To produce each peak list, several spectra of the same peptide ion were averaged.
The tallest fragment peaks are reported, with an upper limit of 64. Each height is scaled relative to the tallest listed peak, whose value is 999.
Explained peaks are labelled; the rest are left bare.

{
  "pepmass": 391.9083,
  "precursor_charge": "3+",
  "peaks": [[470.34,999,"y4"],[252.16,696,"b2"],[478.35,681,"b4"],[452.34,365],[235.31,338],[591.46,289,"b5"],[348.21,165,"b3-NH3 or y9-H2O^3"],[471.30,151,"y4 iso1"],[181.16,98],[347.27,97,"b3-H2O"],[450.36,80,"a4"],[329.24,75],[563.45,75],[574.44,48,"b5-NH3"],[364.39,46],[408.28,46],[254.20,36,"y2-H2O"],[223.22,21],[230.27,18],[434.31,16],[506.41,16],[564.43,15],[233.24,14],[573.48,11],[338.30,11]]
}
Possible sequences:
  NHLLLIPTPR 0.90
Mods: none; Bond coverage: 4 of 9

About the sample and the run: This sample is of Zea mays origin. Peptide fragmentation: HCD. Expect fragment mass errors of up to 0.5 m/z.